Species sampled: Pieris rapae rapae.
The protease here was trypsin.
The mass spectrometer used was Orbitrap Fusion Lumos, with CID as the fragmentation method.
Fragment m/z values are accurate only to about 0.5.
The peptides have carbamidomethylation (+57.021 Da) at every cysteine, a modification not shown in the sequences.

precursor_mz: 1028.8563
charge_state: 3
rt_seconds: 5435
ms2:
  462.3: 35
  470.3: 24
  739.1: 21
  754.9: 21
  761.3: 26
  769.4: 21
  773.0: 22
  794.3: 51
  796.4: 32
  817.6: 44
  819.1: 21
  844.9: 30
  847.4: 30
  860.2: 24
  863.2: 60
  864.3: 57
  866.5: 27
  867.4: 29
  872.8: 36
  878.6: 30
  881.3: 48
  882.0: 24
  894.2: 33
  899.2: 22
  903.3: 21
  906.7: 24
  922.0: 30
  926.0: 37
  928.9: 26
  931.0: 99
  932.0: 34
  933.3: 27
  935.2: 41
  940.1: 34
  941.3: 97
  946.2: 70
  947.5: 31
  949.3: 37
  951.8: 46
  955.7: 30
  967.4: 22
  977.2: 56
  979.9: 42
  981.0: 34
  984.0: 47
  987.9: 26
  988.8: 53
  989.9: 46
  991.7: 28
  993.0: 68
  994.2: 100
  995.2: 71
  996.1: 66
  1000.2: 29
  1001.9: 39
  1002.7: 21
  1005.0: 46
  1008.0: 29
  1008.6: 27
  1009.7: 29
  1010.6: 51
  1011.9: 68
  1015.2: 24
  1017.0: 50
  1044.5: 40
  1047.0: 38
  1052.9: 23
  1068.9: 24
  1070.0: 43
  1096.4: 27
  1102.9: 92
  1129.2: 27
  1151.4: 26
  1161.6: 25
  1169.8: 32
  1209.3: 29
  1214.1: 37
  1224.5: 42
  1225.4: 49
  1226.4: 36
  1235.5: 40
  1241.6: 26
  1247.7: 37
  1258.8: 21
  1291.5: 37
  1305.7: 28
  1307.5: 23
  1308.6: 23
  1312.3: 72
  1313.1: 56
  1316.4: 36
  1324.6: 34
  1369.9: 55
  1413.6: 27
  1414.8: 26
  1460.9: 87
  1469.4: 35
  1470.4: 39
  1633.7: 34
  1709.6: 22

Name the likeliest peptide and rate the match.
TALLGPDAKPDELNVVQVETMCLQDSIK (confident)

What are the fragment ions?
| m/z | ion |
|---|---|
| 462.3 | y(4) |
| 817.6 | b(16)++ |
| 844.9 | y(22)+++ |
| 867.4 | b(9) |
| 922.0 | b(18)-H2O++ |
| 931.0 | b(18)++ |
| 1209.3 | y(21)++ |
| 1224.5 | y(10) |
| 1305.7 | y(11)-H2O |
| 1312.3 | b(24)++ |
| 1369.9 | b(25)++ |
| 1413.6 | b(26)++ |

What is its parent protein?
Nucleoplasmin core domain-containing protein (PIBRA_LOCUS12746, A0A9P0TY20, Pieris brassicae), residues 38 to 65.

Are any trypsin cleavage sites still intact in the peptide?
It has none.